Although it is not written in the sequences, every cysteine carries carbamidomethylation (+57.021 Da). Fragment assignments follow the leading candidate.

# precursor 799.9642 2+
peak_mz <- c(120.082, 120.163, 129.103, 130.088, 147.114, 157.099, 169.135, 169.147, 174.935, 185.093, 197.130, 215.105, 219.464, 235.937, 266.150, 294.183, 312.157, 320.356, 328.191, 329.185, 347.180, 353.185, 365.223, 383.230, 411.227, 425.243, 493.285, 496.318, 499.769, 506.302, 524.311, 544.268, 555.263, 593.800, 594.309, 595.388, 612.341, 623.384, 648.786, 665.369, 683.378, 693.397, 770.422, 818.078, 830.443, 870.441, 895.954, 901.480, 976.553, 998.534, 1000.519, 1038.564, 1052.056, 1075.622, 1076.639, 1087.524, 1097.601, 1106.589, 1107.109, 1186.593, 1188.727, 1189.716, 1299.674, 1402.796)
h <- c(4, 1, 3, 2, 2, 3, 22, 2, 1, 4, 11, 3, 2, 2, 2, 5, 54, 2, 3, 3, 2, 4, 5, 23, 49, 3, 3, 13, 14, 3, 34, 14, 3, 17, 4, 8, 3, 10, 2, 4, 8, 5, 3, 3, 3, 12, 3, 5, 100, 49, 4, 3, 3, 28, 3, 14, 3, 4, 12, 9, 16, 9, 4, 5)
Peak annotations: [(147.114, "y1"), (294.183, "y2"), (365.223, "y3"), (493.285, "y4"), (693.397, "y6"), (976.553, "y9"), (1075.622, "y10"), (1402.796, "y13"), (197.130, "b2"), (312.157, "b3"), (411.227, "b4"), (524.311, "b5"), (623.384, "b6"), (129.103, "y1-H2O"), (130.088, "y1-NH3"), (506.302, "b5-H2O"), (169.135, "a2"), (383.230, "a4"), (496.318, "a5"), (595.388, "a6"), (157.099, "internal-PS-CO"), (185.093, "internal-PS"), (215.105, "internal-VD"), (328.191, "internal-DVL"), (329.185, "internal-SLQ"), (612.341, "internal-PSVSLQ"), (120.082, "immonium F")]
Top hit: PVDVLVPSVSLQAFK
Estimated confidence: secure, 99%
PTMs: none
Chemical formula: C75H123N17O21
Share of listed intensity explained: 62%
Bond coverage: 10 of 14
Protein: Carboxypeptidase A4 (CPA4, Q9UI42)
Protein positions: 63-77
Species: Homo sapiens
Residues whose order the peaks leave open: P1-V2, P7-V9, S10-L11

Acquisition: Sampled organism(s): Homo sapiens. The protein sample was treated with trypsin for digestion. Fragmentation: HCD.